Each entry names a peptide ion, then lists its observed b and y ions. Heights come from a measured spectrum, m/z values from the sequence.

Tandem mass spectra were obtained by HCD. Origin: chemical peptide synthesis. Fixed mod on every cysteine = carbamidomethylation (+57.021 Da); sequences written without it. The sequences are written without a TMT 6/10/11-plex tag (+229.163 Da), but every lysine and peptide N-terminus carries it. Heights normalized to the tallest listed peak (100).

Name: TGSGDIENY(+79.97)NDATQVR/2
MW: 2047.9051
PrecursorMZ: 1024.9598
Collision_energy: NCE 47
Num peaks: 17
175.119 68 y1
274.187 14 y2
331.218 24 b1
388.239 14 b2
402.246 9 y3
475.271 11 b3
503.294 7 y4
532.293 9 b4
574.331 54 y5
647.320 100 b5
689.358 3 y6
760.404 13 b6
803.401 2 y7
889.446 13 b7
1003.489 8 b8
1160.473 1 y9
1402.600 1 y11

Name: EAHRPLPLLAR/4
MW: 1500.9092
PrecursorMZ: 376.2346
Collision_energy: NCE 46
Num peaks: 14
175.119 100 y1
241.808 6 b4³⁺
246.156 41 y2
274.159 4 b5³⁺
284.158 7 b3²⁺
359.213 31 b1
359.240 29 y3
362.209 27 b4²⁺
410.735 20 b5²⁺
430.250 48 b2
467.277 9 b6²⁺
472.324 15 y4
567.309 19 b3
723.410 1 b4

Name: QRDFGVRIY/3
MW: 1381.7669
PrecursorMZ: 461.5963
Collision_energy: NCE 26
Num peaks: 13
120.081 30 imm F
182.081 40 y1
257.669 20 b2²⁺
315.182 90 b3²⁺
358.229 10 b1
417.227 20 b5²⁺
451.266 20 y3
466.761 30 b6²⁺
544.812 10 b7²⁺
550.335 30 y4
607.356 100 y5
754.425 90 y6
869.452 20 y7

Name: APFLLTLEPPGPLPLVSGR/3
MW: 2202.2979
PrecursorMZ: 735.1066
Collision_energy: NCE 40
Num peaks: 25
175.119 6 y1
232.140 2 y2
301.207 30 b1
314.692 9 y6²⁺
319.172 7 y3
371.235 1 y7²⁺
398.260 4 b2
418.241 6 y4
419.761 3 y8²⁺
496.798 17 y10²⁺
531.325 3 y5
545.328 100 b3
628.378 61 y6
658.413 83 b4
741.462 4 y7
771.497 39 b5
838.515 17 y8
872.544 32 b6
895.536 34 y9
985.628 8 b7
992.589 49 y10
1089.641 72 y11
1114.671 14 b8
1218.684 4 y12
1331.768 1 y13

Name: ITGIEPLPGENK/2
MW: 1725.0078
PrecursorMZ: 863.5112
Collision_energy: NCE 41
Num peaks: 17
343.254 57 b1
376.276 27 y1
444.302 30 b2
490.319 31 y2
501.323 80 b3
614.407 40 b4
619.361 8 y3
676.383 10 y4
743.450 42 b5
773.435 100 y5
840.503 15 b6
886.520 6 y6
953.587 8 b7
983.572 19 y7
1112.615 3 y8
1282.720 1 y10
1383.768 2 y11

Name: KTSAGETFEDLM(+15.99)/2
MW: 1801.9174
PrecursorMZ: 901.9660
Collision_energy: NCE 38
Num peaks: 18
166.053 64 y1
279.137 23 y2
394.164 2 y3
516.808 67 b6²⁺
567.332 68 b7²⁺
587.428 26 b1
640.866 22 b8²⁺
688.476 7 b2
705.387 26 b9²⁺
762.901 100 b10²⁺
775.508 8 b3
819.443 3 b11²⁺
846.545 10 b4
903.566 8 b5
1032.609 21 b6
1133.657 9 b7
1280.725 4 b8
1524.795 4 b10

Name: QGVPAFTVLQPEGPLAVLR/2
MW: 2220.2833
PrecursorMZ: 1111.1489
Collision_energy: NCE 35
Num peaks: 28
175.119 9 y1
288.203 2 y2
358.229 25 b1
415.250 62 b2
458.309 2 y4
514.319 100 b3
611.371 3 b4
646.390 1 y12²⁺
668.445 3 y6
682.409 11 b5
725.467 31 y7
829.477 9 b6
854.509 2 y8
930.525 10 b7
951.562 35 y9
1029.593 11 b8
1079.621 11 y10
1142.677 10 b9
1192.705 14 y11
1270.736 17 b10
1291.773 8 y12
1392.821 12 y13
1496.831 3 b12
1539.889 9 y14
1610.927 5 y15
1707.979 88 y16
1807.048 3 y17
1864.069 11 y18

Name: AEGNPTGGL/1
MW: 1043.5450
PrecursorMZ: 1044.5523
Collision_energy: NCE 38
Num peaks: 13
132.102 1 y1
189.123 4 y2
246.145 2 y3
301.207 37 b1
347.193 6 y4
430.250 48 b2
444.245 21 y5
487.271 38 b3
601.314 100 b4
698.367 10 b5
799.415 9 b6
856.436 6 b7
913.458 5 b8

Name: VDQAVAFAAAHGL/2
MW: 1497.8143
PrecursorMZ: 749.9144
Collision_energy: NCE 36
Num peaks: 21
189.123 1 y2
326.182 94 y3
329.239 11 b1
379.203 2 y8²⁺
397.219 14 y4
444.266 35 b2
468.257 8 y5
539.294 5 y6
572.324 18 b3
643.361 48 b4
655.856 10 b11²⁺
684.367 13 b12²⁺
686.362 3 y7
742.430 56 b5
757.399 3 y8
813.467 100 b6
927.505 1 y10
960.535 45 b7
1031.572 44 b8
1102.609 54 b9
1173.646 47 b10

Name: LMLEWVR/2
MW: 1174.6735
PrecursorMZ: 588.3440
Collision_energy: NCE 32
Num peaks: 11
175.119 82 y1
274.187 4 y2
343.254 27 b1
460.267 40 y3
474.295 15 b2
587.379 17 b3
702.393 13 y5
716.421 100 b4
833.434 35 y6
902.501 58 b5
1001.569 31 b6

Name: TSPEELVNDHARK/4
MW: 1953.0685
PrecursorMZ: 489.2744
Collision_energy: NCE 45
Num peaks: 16
302.211 4 y3²⁺
331.218 27 b1
370.740 42 y4²⁺
376.276 28 y1
418.250 100 b2
428.254 4 y5²⁺
485.275 20 y6²⁺
534.809 21 y7²⁺
591.351 10 y8²⁺
644.345 35 b4
655.873 6 y9²⁺
740.473 1 y4
773.388 25 b5
812.436 4 y12²⁺
886.472 3 b6
969.543 2 y6

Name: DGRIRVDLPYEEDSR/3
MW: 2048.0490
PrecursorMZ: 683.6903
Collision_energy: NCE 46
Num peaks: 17
175.119 29 y1
262.151 100 y2
279.664 3 b3²⁺
345.197 11 b1
377.178 5 y3
402.219 2 b2
414.256 3 b5²⁺
463.790 4 b6²⁺
506.221 4 y4
521.304 11 b7²⁺
558.320 1 b3
626.372 3 b9²⁺
635.263 3 y5
671.404 2 b4
798.326 3 y6
895.379 7 y7
1008.463 5 y8

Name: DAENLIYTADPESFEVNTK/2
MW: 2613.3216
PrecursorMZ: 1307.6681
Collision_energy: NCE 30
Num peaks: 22
345.197 12 b1
376.276 12 y1
416.234 8 b2
477.323 12 y2
545.277 17 b3
591.366 21 y3
659.320 21 b4
690.435 12 y4
772.404 42 b5
819.477 8 y5
885.488 71 b6
966.546 4 y6
1048.551 33 b7
1053.578 12 y7
1149.599 17 b8
1220.636 8 b9
1279.673 100 y9
1335.663 71 b10
1394.700 12 y10
1465.737 8 y11
1566.785 8 y12
1729.848 12 y13

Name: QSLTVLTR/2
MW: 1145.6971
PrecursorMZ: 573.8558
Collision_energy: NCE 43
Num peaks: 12
175.119 100 y1
276.167 4 y2
358.229 9 b1
389.251 2 y3
445.261 7 b2
558.345 7 b3
589.367 2 y5
659.393 13 b4
702.451 1 y6
758.461 7 b5
789.483 4 y7
871.545 1 b6